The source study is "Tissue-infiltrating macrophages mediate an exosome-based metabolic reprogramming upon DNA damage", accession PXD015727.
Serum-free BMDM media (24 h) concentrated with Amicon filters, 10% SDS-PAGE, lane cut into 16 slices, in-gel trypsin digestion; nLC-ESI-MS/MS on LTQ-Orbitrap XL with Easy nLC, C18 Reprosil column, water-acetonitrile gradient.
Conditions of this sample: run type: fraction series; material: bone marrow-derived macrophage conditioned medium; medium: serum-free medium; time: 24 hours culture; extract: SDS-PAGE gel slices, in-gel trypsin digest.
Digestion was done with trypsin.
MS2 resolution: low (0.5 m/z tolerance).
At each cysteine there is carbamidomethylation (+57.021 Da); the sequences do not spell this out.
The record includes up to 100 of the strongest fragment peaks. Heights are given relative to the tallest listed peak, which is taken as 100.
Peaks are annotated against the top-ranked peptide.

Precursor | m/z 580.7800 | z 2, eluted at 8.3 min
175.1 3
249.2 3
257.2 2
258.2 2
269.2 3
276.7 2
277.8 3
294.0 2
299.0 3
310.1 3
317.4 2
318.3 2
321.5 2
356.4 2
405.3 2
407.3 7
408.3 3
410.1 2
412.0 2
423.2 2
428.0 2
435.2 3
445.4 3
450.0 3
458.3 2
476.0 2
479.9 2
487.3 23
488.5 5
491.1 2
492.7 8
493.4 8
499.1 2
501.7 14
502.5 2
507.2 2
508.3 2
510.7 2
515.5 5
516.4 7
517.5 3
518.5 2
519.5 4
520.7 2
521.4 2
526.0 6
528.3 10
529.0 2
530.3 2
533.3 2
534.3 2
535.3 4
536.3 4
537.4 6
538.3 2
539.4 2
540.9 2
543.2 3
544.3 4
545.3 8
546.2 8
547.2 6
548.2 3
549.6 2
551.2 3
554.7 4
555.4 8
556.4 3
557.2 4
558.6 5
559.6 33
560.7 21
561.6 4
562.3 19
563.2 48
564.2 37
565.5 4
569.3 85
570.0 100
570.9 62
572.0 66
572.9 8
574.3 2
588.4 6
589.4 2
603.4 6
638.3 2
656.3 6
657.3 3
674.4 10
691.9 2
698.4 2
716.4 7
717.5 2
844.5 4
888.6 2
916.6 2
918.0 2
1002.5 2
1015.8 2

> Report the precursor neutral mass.
1159.545 Da, obtained as 2 × (m/z − 1.00728).

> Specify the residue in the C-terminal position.
Lysine [K].

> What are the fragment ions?
445.4 (b5) | 487.3 (y4) | 488.5 (y4 M+1) | 501.7 (y9^2) | 555.4 (b6-H2O) | 572.0 (prec-H2O^2) | 588.4 (y5) | 589.4 (y5 M+1) | 656.3 (b7-H2O) | 674.4 (b7) | 716.4 (y6) | 717.5 (y6 M+1) | 844.5 (y7) | 1002.5 (y9)

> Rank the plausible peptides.
ASSAQQTPQDK
Certainty: 99%
Close rivals: -

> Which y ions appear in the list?
y4, y5, y6, y7 and y9.

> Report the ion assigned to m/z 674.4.
The peak at m/z 674.4 is b7: the first 7 residues (ASSAQQT), charge 1+.

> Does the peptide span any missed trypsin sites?
Count: 0.